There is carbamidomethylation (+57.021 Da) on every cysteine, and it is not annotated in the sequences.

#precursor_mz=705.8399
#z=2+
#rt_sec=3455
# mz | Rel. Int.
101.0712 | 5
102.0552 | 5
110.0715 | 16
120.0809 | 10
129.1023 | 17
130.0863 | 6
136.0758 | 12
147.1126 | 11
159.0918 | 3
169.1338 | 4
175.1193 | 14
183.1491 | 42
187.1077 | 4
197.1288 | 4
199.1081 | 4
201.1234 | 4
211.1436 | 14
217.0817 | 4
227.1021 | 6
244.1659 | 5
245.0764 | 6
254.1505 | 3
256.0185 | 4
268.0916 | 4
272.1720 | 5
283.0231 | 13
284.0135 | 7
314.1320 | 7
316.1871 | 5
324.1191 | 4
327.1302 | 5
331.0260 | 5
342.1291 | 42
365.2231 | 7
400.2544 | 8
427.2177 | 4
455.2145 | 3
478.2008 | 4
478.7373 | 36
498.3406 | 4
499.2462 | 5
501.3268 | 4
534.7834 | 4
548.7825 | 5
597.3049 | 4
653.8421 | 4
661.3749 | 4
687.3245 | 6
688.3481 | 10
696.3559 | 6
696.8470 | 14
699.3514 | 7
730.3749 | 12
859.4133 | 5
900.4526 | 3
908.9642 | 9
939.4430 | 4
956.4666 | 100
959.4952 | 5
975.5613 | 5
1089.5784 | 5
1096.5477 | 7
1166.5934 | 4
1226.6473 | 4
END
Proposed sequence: (+27.99)-SEPIPESNEGPVK
Assignment confidence: 80%
Lower-ranked matches: S(+27.99)EPIPESNEGPVK, 5%
These differ only in where the modification sits.
Protein's organism: Mus musculus
Neutral mass: 1409.665 Da
Peak labels, taking the likeliest candidate: y9 = 956.47 | b3 = 342.13 | int(PI-CO) = 183.15 | y9^2+ = 478.74 | y1-H2O = 129.10 | int(PI) = 211.14 | y7 = 730.37 | y1 = 147.11 | y4 = 400.25 | a3 = 314.13 | y1-NH3 = 130.09 | b2 = 245.08 | int(EP) = 227.10 | y8 = 859.41 | imm E = 102.06 | a4 = 427.22 | y11 = 1166.59 | a2 = 217.08 | int(PV) = 197.13 | int(PV-CO) = 169.13 | y9-NH3 = 939.44 | int(EP-CO) = 199.11 | b3-H2O = 324.12 | int(GPV) = 254.15 | b4 = 455.21

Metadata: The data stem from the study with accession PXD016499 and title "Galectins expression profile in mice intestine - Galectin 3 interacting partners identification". organism=Mus musculus. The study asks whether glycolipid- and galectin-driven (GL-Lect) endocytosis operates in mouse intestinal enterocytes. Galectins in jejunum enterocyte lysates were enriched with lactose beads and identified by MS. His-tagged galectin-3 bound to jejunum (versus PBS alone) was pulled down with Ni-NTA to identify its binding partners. The sample: strain: C57BL/6; material: jejunum enterocytes. The proteins underwent trypsin digestion. Precursor fragmentation: HCD.